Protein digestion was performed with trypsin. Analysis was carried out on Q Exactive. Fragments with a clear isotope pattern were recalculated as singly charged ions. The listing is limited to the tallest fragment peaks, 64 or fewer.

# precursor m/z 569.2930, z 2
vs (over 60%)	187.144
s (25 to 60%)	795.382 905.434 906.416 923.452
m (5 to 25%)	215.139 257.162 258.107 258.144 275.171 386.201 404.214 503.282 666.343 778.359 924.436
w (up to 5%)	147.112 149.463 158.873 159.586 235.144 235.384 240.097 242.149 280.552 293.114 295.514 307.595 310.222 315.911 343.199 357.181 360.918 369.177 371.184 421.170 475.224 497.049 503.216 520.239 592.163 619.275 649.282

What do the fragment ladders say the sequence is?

A neutral mass of 1136.571 Da follows from the precursor at m/z 569.2930 with charge 2+.

y series, C-terminal residue first, counted from water plus a proton (19.018):
y1 147.112: +128.094 = K
y2 275.171: +128.059 = Q
y3 404.214: +129.043 = E
y4 503.282: +99.068 = V
y5 666.343: +163.061 = Y
y6 795.382: +129.039 = E
y7 923.452: +128.070 = Q
Difference between MH+ and the last y ion: 214.13 = possibly L/I + T

b-ion series, N-terminus onward, starting at 1.007 (a proton):
b2 215.139: +214.132 = possibly L/I + T
b3 343.199: +128.060 = Q

From these steps alone: <214.132>QEYVEQK.

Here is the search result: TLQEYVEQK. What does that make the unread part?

Gap 214.132 -> TL (214.132)
Whole peptide: calculated 1136.571 Da, measured 1136.571.

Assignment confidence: almost certain
Peak labels:
ion	m/z
y1	147.112
a2	187.144
b2	215.139
int. QE-H2O	240.097
int. LQ	242.149
y2-H2O	257.162
int. QE	258.107
y2-NH3	258.144
y2	275.171
int. EY	293.114
b3	343.199
y3-H2O	386.201
y3	404.214
int. QEY	421.170
y4	503.282
int. QEYV	520.239
y5	666.343
y6-NH3	778.359
y6	795.382
y7-H2O	905.434
y7-NH3	906.416
y7	923.452